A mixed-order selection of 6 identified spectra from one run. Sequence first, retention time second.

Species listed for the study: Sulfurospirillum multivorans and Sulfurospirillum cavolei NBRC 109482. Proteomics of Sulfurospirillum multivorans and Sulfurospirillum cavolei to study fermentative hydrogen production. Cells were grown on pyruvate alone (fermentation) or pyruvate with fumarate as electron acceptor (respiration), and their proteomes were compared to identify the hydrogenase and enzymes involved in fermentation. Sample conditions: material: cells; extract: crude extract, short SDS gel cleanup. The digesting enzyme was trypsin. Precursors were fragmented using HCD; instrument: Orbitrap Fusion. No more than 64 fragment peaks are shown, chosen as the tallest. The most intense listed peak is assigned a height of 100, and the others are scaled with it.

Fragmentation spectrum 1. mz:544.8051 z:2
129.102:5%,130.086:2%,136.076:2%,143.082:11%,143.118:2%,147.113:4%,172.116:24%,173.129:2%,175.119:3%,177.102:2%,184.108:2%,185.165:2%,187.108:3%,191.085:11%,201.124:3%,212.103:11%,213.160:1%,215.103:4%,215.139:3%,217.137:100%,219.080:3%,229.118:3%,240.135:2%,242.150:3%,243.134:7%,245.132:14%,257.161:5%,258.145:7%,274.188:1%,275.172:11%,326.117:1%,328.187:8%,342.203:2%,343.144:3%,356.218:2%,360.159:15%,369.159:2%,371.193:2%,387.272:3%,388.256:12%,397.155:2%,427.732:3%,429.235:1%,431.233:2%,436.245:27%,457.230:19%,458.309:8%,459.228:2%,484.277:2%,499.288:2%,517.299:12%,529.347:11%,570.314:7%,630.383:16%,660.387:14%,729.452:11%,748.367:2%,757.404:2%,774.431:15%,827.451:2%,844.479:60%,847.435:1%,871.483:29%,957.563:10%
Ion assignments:
147.113	y1 +K
275.172	y2 +Q
388.256	y3 +I
517.299	y4 +E
630.383	y5 +I
729.452	y6 +V
844.479	y7 +D
957.563	y8 +I
245.132	b2 +MI
360.159	b3 +D
459.228	b4 +V
129.102	y1-H2O
130.086	y1-NH3
257.161	y2-H2O
258.145	y2-NH3
499.288	y4-H2O
827.451	y7-NH3
217.137	a2
431.233	a4
185.165	int VI-CO
187.108	int DV-CO
201.124	int ID-CO
213.160	int VI
215.103	int DV
215.139	int IE-CO
229.118	int ID
242.150	int IQ
243.134	int IE
328.187	int IDV
342.203	int VIE
356.218	int IEI
371.193	int EIQ
457.230	int DVIE
484.277	int IEIQ
Best match: MIDVIEIQK [99%]
RT: 49.3 min

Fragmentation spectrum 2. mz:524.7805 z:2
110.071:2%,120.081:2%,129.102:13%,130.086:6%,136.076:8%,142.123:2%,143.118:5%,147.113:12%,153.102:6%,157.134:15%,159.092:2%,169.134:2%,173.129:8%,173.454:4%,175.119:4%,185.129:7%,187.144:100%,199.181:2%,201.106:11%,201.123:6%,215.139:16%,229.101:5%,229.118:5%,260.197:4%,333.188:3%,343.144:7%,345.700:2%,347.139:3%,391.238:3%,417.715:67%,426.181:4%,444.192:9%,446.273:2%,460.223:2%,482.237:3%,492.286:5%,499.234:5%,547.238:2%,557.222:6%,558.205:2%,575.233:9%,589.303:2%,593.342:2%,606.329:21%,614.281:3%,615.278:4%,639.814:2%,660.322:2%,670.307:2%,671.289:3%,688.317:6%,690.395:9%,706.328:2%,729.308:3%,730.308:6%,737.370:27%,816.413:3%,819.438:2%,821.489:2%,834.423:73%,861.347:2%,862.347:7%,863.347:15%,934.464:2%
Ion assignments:
147.113	y1 +K
260.197	y2 +L
391.238	y3 +M
492.286	y4 +T
606.329	y5 +N
737.370	y6 +M
834.423	y7 +P
417.715	y7++
215.139	b2 +TL
129.102	y1-H2O
130.086	y1-NH3
589.303	y5-NH3
816.413	y7-H2O
187.144	a2
201.106	int PM-CO
229.101	int PM
343.144	int PMN
347.139	int MNT
444.192	int PMNT
460.223	int NTML
575.233	int PMNTM
688.317	int PMNTML
Best match: TLPMNTMLK [99%]
RT: 43.1 min

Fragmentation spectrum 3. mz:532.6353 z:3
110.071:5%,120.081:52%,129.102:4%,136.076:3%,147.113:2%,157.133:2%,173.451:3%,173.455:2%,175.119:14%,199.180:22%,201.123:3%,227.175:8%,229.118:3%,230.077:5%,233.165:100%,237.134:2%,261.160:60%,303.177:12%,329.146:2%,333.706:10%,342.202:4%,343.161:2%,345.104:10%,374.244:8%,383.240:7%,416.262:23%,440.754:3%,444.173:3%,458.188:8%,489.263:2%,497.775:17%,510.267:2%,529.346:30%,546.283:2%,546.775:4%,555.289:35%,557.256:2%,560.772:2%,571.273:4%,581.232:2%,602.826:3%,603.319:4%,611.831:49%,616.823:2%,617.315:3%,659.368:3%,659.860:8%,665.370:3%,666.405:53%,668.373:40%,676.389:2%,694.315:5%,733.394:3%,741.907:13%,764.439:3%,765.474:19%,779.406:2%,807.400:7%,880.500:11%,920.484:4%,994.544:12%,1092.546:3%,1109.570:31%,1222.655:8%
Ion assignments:
175.119	y1 +R
303.177	y2 +Q
416.262	y3 +L
529.346	y4 +L
666.405	y5 +H
333.706	y5++
765.474	y6 +V
383.240	y6++
880.500	y7 +D
440.754	y7++
994.544	y8 +N
497.775	y8++
1109.570	y9 +D
555.289	y9++
1222.655	y10 +L
611.831	y10++
668.373	y11++ +L
741.907	y12++ +F
261.160	b2 +IF
374.244	b3 +L
489.263	y8-NH3++
1092.546	y9-NH3
546.283	y9-H2O++
546.775	y9-NH3++
602.826	y10-H2O++
603.319	y10-NH3++
659.368	y11-H2O++
659.860	y11-NH3++
733.394	y12-NH3++
233.165	a2
199.180	int LL-CO
201.123	int LD-CO
227.175	int LL
229.118	int LD
230.077	int DN
237.134	int VH
329.146	int NDV
342.202	int LLD
343.161	int LDN
345.104	int DND
444.173	int DNDV
458.188	int LDND
110.071	imm. H
120.081	imm. F
Best match: IFLLDNDVHLLQR [99%]
RT: 68.6 min

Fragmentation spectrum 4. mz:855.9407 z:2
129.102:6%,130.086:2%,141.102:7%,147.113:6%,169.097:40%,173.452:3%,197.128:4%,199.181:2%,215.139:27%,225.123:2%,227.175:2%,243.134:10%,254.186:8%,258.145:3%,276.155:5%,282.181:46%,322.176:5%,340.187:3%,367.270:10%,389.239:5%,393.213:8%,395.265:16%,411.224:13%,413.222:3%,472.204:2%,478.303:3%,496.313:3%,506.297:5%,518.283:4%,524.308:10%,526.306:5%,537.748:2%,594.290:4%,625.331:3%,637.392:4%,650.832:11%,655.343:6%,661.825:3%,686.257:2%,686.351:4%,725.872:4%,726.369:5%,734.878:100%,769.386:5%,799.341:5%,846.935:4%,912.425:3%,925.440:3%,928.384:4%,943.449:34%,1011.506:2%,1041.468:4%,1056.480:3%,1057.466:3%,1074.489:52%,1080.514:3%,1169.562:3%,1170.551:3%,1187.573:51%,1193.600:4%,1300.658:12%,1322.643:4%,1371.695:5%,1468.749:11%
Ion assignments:
147.113	y1 +K
276.155	y2 +E
389.239	y3 +L
518.283	y4 +E
655.343	y5 +H
769.386	y6 +N
943.449	y8 +SS
1074.489	y9 +M
537.748	y9++
1187.573	y10 +I
594.290	y10++
1300.658	y11 +I
650.832	y11++
1371.695	y12 +A
686.351	y12++
1468.749	y13 +P
734.878	y13++
243.134	b2 +EI
340.187	b3 +P
411.224	b4 +A
524.308	b5 +I
637.392	b6 +I
1193.600	b11
1322.643	b12 +E
661.825	b12++
129.102	y1-H2O
130.086	y1-NH3
258.145	y2-H2O
925.440	y8-H2O
1056.480	y9-H2O
1057.466	y9-NH3
1169.562	y10-H2O
1170.551	y10-NH3
725.872	y13-H2O++
726.369	y13-NH3++
225.123	b2-H2O
322.176	b3-H2O
393.213	b4-H2O
506.297	b5-H2O
215.139	a2
496.313	a5
846.935	parent-H2O++
141.102	int PA-CO
169.097	int PA
199.181	int II-CO
227.175	int II
282.181	int IPA
395.265	int IPAI
526.306	int PAIIM
Best match: EIPAIIMSSNHELEK [99%]
RT: 48.7 min

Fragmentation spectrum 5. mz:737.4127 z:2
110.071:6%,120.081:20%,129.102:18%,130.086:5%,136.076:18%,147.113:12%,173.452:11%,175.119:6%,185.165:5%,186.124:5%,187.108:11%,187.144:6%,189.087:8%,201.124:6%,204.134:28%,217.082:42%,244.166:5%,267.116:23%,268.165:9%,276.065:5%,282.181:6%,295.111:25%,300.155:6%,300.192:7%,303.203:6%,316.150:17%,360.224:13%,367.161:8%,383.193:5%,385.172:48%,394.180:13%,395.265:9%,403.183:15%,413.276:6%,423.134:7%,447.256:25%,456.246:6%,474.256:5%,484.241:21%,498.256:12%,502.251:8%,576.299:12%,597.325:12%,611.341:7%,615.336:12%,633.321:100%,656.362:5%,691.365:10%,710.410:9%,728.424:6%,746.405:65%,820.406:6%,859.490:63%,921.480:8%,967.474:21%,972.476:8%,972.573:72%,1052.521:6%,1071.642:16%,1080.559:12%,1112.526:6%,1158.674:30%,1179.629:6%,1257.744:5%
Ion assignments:
147.113	y1 +K
204.134	y2 +G
303.203	y3 +V
360.224	y4 +G
447.256	y5 +S
576.299	y6 +E
633.321	y7 +G
746.405	y8 +L
859.490	y9 +L
972.573	y10 +L
1071.642	y11 +V
1158.674	y12 +S
1257.744	y13 +V
217.082	b2 +TD
316.150	b3 +V
403.183	b4 +S
502.251	b5 +V
615.336	b6 +L
728.424	b7 +L
129.102	y1-H2O
130.086	y1-NH3
186.124	y2-H2O
187.108	y2-NH3
385.172	b4-H2O
484.241	b5-H2O
597.325	b6-H2O
710.410	b7-H2O
189.087	a2
474.256	a5
282.181	int SVL-H2O
300.155	int LGE
300.192	int SVL
413.276	int SVLL
Best match: TDVSVLLLGESGVGK [99%]
RT: 66.0 min

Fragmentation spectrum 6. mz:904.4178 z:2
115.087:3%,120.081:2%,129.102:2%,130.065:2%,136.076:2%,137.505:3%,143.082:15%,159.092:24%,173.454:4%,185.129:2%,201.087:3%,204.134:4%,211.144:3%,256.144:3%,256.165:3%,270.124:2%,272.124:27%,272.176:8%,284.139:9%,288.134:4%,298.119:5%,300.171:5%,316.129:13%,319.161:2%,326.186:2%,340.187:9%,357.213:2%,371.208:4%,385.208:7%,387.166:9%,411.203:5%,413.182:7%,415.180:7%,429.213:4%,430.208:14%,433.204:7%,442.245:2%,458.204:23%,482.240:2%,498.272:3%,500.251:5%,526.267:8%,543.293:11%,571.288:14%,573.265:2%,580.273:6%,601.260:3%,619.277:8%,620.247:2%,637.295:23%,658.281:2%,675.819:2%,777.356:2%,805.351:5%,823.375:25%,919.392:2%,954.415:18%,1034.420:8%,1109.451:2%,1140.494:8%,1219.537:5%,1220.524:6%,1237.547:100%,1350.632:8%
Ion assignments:
204.134	y2 +GK
319.161	y3 +D
433.204	y4 +N
580.273	y5 +F
637.295	y6 +G
823.375	y7 +W
954.415	y8 +M
1140.494	y9 +W
1237.547	y10 +P
619.277	y10++
1350.632	y11 +L
675.819	y11++
143.082	b2 +AA
272.124	b3 +E
458.204	b4 +W
571.288	b5 +L
129.102	y1-H2O
1219.537	y10-H2O
1220.524	y10-NH3
115.087	a2
430.208	a4
543.293	a5
201.087	int AE
211.144	int LP
256.144	int PW-CO
272.176	int WL-CO
284.139	int PW
288.134	int EW-CO
298.119	int EW-H2O
300.171	int WL
316.129	int EW
387.166	int AEW
411.203	int EWL-H2O
415.180	int PWM
429.213	int EWL
500.251	int AEWL
526.267	int EWLP
601.260	int PWMW
658.281	int PWMWG
805.351	int PWMWGF
120.081	imm. F
159.092	imm. W
Best match: AAEWLPWMWGFNDGK [99%]
RT: 89.4 min